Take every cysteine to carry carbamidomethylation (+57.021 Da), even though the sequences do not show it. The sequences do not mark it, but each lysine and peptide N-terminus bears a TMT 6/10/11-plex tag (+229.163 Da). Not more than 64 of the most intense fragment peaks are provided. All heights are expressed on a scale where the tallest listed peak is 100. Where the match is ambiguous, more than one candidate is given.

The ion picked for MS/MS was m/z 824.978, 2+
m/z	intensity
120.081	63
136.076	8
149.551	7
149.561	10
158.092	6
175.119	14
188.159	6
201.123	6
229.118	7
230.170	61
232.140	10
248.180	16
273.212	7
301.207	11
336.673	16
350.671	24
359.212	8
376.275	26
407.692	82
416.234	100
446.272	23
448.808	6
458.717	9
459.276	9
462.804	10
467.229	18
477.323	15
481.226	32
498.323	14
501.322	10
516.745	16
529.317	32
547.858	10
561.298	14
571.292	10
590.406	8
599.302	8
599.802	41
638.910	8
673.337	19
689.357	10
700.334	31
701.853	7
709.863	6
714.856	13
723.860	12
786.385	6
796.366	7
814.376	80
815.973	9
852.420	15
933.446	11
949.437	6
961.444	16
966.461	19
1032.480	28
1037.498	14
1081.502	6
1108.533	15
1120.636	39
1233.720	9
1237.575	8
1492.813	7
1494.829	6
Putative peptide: ADLPGSSTTLTK (confidence 0.99)
Modifications: only the fixed ones
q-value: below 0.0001
Measured neutral mass: 1647.941 Da
Interpreted peaks: 230.170 (intact tag), 273.212 (a1), 301.207 (b1), 376.275 (y1), 416.234 (b2), 477.323 (y2), 501.322 (a3), 529.317 (b3), 590.406 (y3), 815.973 (parent-H2O++), 1120.636 (y9), 1233.720 (y10)

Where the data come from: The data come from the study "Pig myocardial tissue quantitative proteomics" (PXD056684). Sample source (organism): Sus scrofa domesticus. Experimental condition: strain: Large White; material: myocardial tissue. Enzyme used for proteolysis: trypsin. Spectra were acquired by HCD fragmentation; the instrument was Orbitrap Fusion.